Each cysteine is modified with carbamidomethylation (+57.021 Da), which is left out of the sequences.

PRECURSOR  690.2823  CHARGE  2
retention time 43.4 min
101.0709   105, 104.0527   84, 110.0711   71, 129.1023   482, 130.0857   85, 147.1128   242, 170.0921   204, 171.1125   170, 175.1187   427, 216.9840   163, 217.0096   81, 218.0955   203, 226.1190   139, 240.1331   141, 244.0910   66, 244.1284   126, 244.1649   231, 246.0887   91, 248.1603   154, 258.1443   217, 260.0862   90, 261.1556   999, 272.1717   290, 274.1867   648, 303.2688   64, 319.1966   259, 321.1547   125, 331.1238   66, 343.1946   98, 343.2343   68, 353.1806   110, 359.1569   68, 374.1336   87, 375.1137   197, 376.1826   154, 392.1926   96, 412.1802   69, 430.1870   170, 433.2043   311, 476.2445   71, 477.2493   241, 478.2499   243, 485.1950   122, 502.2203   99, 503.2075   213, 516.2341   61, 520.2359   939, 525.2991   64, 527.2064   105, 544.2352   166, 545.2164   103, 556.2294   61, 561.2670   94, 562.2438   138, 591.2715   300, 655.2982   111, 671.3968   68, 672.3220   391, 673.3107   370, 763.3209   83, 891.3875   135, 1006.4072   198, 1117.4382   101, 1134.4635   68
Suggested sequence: NMQDGASDGEMPK
Estimated confidence: 0.90
Also possible: none
Error: +0.5 ppm
Intensity explained: 20%
Bonds covered: 7 of 12
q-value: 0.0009
Protein: Katanin p60 ATPase-containing subunit A-like 1 (KATNAL1, Q9BW62)
Taxon: Homo sapiens
Residues the ladder does not order: N1-M2, G5-A6, S7-D8, G9-M11
Peak assignments: 129.10 = y1-H2O, 147.11 = y1, 244.16 = y2, 218.10 = a2, 1006.41 = y10, 544.24 = y5-NH3, 891.39 = y9, 101.07 = Imm-Q, 1117.44 = y11-NH3, 561.27 = y5, 246.09 = b2, 130.09 = y1-NH3, 104.05 = Imm-M, 763.32 = y7, 1134.46 = y11

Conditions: Organism: Homo sapiens. Sample conditions: material: brain tissue; clinical group: idiopathic Parkinson's disease. Protease: trypsin. Precursors were fragmented using HCD; instrument: Q Exactive HF.